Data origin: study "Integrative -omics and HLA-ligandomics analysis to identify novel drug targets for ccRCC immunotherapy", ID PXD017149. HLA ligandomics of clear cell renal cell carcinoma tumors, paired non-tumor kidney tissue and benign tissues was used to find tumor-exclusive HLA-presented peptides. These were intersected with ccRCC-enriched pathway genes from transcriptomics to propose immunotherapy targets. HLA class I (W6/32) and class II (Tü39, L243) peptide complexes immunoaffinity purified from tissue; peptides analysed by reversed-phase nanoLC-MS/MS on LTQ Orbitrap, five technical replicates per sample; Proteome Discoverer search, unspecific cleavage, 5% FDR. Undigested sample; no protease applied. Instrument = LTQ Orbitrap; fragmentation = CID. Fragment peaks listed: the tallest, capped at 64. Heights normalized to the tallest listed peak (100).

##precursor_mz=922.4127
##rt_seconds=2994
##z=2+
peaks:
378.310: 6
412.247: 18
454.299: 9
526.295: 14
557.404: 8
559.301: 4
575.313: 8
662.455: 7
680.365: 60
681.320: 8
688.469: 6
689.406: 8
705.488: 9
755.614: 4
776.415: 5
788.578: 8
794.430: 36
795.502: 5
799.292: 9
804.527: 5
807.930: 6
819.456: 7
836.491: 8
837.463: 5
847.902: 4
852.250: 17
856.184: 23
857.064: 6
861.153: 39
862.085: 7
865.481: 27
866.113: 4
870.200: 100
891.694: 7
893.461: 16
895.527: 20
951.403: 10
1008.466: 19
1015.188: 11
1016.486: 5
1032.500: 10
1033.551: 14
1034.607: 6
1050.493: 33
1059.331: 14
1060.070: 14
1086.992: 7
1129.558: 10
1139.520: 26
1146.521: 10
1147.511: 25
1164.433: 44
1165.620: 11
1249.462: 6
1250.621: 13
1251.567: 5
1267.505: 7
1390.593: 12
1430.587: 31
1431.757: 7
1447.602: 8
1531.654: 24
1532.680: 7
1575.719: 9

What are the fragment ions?
- b9+, 1050.493
- y12+, 1430.587
- y10+, 1139.520
- b10-NH3+, 1147.511
- y13+, 1531.654
- y9+, 1008.466
- y8+, 893.461
- b12+, 1390.593
- b8+, 951.403
- b10-H2O+, 1146.521
- b14+, 1575.719
- b13+, 1447.602
- y13+ 13C, 1532.680

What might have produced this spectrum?
NPTTYQMDVNPEGKYS (prob. 99%)

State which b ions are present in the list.
b8, b9, b12, b13 and b14.

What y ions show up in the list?
y8, y9, y10, y12 and y13.